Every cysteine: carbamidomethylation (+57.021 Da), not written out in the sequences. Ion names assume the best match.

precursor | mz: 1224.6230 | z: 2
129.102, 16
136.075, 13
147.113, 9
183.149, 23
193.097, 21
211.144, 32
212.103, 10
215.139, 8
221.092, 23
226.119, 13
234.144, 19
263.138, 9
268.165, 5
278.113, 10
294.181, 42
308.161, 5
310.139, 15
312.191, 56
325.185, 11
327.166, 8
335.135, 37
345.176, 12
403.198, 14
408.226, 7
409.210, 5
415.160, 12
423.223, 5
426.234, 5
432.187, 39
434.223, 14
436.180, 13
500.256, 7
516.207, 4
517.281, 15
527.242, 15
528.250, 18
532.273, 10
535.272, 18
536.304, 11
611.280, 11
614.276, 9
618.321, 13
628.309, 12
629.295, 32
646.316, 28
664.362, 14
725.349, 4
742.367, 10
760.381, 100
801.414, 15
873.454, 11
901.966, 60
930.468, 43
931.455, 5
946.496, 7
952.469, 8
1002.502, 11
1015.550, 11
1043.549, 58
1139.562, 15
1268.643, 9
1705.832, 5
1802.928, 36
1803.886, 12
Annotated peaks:
y1 +K	147.113
y2 +S	234.144
y4 +AE	434.223
y5 +T	535.272
y7 +PQ	760.381
y9 +EI	1002.502
y10 +H	1139.562
y16	1802.928
y16 2+	901.966
b2 +GY	221.092
b3 +N	335.135
b4 +P	432.187
b6 +LT	646.316
y1-H2O	129.102
y3-H2O	345.176
y7-H2O	742.367
b4-NH3	415.160
b5-NH3	528.250
b6-H2O	628.309
b6-NH3	629.295
a2	193.097
a6	618.321
internal PL-CO	183.149
internal PL	211.144
internal NP	212.103
internal LT	215.139
internal PQ	226.119
internal YN	278.113
internal PLT-H2O	294.181
internal PPD	310.139
internal PLT	312.191
internal NPL	325.185
internal PQT	327.166
internal PPDL	423.223
internal NPLT	426.234
internal PQTAE	527.242
internal PPDLL	536.304
internal PQTAES	614.276
internal PPDLLQ	664.362
imm Y	136.075
Best match: GYNPLTPPDLLQHEIPQTAESK, probability 99%
Mods: none
Monoisotopic mass: 2447.2333 Da
Matched intensity: 75%
Bond coverage: 11 of 21
Source protein: Phospho-2-dehydro-3-deoxyheptonate aldolase (aro-7, Q7SCQ0)
Position in protein: 25-46
Organism: Neurospora crassa
Observed mass: 2447.231 Da
Order not fixed by the main ion series: G1-Y2, L5-T6, P7-Q12, E14-I15, P16-Q17, A19-E20

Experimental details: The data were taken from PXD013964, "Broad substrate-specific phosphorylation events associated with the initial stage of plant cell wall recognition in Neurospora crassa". Sample origin: Neurospora crassa. Conditions of this sample: strain: FGSC 2489; genotype: wild type; medium: Vogel's salts, pre-grown on 2% sucrose; treatment: glucomannodextrins; dose: 2 mM; time: 2 minute. Protein cleavage by trypsin. The mass spectrometer used for acquisition was Q Exactive.